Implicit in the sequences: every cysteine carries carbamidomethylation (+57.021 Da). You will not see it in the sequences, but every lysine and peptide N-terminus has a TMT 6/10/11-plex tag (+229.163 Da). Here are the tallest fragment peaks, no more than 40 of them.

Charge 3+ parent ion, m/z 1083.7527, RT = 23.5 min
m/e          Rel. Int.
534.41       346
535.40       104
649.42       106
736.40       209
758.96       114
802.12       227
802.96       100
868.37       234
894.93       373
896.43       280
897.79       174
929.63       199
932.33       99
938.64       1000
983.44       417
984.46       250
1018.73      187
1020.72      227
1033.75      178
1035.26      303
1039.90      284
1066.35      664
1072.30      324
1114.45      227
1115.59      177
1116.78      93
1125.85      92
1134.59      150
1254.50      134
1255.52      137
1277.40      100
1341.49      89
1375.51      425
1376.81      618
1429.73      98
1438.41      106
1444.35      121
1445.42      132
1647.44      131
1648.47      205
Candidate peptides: {"AS[+79.9663]DSM[+15.9949]DS[+79.9663]LYSGQSSSSGITSCSDGTSNR": "doubtful, 25%", "ASDS[+79.9663]M[+15.9949]DS[+79.9663]LYSGQSSSSGITSCSDGTSNR": "doubtful, 25%", "AS[+79.9663]DS[+79.9663]M[+15.9949]DSLYSGQSSSSGITSCSDGTSNR": "doubtful, 5%"}
The peaks do not settle the modification site.
Neutral mass: 3248.236 Da
Fragment matches under the best match:
y(5)	534.41
y(5) 13C	535.40
y(6)	649.42
y(7)	736.40
y(16)++	802.12
y(8)	896.43
b(6)	932.33
y(9)	983.44
y(9) 13C	984.46
b(8)-H3PO4	1114.45
b(8)-H3PO4 13C	1115.59
y(12)	1254.50
y(13)	1341.49
b(9)	1375.51

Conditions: Source organism: Homo sapiens. Sample conditions: strain: ALL-5 primary acute lymphoblastic leukemia cells; material: cells (G1 phase, elutriated); health: acute lymphoblastic leukemia; medium: Iscove's Modified Dulbecco's Medium with supplements; extract: phosphopeptide enriched (TiO2 and Fe-NTA). Digestion: trypsin. Instrument = Orbitrap Fusion Lumos. Fragment tolerance: 0.5 m/z.